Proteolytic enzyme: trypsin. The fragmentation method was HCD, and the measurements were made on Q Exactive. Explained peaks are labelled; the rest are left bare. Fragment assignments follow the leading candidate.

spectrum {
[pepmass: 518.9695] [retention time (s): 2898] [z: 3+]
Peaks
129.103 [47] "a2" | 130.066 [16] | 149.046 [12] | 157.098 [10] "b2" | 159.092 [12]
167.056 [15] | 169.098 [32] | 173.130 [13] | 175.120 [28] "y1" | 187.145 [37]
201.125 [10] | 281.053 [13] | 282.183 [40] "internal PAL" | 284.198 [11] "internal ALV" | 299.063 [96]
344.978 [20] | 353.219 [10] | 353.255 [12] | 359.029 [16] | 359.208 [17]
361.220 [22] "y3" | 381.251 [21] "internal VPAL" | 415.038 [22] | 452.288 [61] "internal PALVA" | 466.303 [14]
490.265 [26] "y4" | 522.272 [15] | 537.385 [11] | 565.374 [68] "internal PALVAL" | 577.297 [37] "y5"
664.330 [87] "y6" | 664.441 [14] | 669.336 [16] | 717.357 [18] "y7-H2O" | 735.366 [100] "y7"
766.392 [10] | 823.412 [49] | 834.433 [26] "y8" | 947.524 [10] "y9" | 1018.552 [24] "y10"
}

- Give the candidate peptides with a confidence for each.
  GVPALVALVASSQ(+0.98)SVR, 99%

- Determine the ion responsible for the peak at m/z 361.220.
  At m/z 361.220: y3, corresponding to the last 3 residues (SVR), charge 1+.

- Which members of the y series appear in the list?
  y1, y3, y4, y5, y6, y7, y8, y9 and y10.

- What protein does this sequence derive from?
  Splicing regulator ARVCF (ARVCF, O00192), residues 802 to 817.